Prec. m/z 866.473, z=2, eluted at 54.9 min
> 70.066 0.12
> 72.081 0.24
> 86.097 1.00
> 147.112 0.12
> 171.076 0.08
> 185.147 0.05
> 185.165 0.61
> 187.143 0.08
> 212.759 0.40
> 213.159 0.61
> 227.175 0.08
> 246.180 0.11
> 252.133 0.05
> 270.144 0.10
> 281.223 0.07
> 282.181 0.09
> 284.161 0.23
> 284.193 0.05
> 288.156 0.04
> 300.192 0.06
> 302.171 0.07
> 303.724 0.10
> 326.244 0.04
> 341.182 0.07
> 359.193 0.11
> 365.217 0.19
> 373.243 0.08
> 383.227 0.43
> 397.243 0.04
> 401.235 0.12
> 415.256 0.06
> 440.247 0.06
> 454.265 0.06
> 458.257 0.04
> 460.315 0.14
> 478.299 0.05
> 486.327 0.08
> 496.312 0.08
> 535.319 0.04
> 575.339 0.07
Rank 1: IVSTLGPSSTDVDTIVK (probable)
Mods: none; Molecular formula: C75H130N18O28; Bonds covered: 7 of 16; Protein: Pyruvate kinase (FTRO_0020520, A0A3F3GXP2); Organism: Fructobacillus tropaeoli; Precursor neutral mass: 1730.931 Da; Residues the ladder does not order: I1-V2, L5-V12, T14-I15
What each peak is: 147.11 -> y1; 246.18 -> y2; 460.32 -> y4; 575.34 -> y5; 213.16 -> b2; 300.19 -> b3; 401.24 -> b4; 282.18 -> b3-H2O; 383.23 -> b4-H2O; 496.31 -> b5-H2O; 185.17 -> a2; 373.24 -> a4; 270.14 -> int. VST-H2O; 284.16 -> int. STL-H2O; 288.16 -> int. VST; 302.17 -> int. STL; 359.19 -> int. STLG; 70.07 -> immonium P; 72.08 -> immonium V; 86.10 -> immonium L/I

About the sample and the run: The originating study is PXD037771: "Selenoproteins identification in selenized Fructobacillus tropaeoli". The sample was prepared from Fructobacillus tropaeoli. Protein cleavage by trypsin. Precursors were fragmented using HCD; instrument: Q Exactive HF.